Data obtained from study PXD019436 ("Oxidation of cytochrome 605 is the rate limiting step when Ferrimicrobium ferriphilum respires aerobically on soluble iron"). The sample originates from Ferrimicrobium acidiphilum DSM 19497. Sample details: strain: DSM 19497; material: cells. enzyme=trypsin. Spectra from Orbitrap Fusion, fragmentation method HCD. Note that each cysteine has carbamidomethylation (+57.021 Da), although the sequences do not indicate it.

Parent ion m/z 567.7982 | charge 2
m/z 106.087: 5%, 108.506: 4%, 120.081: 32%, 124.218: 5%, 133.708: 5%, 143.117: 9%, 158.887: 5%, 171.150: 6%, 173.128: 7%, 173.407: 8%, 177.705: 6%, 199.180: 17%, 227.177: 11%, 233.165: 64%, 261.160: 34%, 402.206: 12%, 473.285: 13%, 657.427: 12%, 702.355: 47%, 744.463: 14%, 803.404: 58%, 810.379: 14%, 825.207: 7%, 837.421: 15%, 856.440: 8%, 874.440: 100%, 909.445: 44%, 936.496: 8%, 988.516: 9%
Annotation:
ion	m/z
y4	473.285
y7	702.355
y8	803.404
y8²⁺	402.206
y9	874.440
b2	261.160
a2	233.165
imm(F)	120.081
Suggested sequence: FLATGGDQGLR (90%)
Modifications: none
Share of listed intensity explained: 62%
Bond coverage: 4 of 10
Protein match: NADH-quinone oxidoreductase subunit 1 (nqo1, A0A0D8FWY3)
Residues: 21-31
Order taken from the database: F1-L2, G5-D7, Q8-R11